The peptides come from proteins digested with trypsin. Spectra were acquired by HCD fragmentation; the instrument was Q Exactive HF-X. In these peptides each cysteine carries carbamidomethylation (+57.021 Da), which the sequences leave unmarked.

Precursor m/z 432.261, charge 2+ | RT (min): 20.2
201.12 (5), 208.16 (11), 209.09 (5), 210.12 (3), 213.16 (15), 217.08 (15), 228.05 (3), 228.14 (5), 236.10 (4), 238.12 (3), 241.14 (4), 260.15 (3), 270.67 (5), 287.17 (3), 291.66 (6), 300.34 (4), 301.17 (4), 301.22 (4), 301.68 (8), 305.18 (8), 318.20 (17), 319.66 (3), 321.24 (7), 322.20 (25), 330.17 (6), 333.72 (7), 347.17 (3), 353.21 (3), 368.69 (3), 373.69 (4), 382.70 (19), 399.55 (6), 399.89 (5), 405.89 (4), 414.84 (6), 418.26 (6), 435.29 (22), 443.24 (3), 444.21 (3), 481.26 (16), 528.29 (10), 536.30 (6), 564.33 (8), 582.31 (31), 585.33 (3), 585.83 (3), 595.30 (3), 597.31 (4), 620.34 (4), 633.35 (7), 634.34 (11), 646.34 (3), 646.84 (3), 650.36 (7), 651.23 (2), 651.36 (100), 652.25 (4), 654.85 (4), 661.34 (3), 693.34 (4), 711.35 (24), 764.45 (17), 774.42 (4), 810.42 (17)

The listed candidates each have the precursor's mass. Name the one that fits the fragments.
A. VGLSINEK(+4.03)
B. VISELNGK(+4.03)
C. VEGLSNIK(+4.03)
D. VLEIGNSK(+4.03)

B, sequence VISELNGK(+4.03).

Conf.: secure, 99%
Fragment assignments: int. IS = 201.12, y2 = 208.16, b2 = 213.16, int. SE = 217.08, int. LN = 228.14, y3-NH3 = 305.18, y3 = 322.20, int. ISE = 330.17, y4-NH3 = 418.26, y4 = 435.29, y5 = 564.33, y6-H2O = 633.35, y6-NH3 = 634.34, y6 = 651.36, y7 = 764.45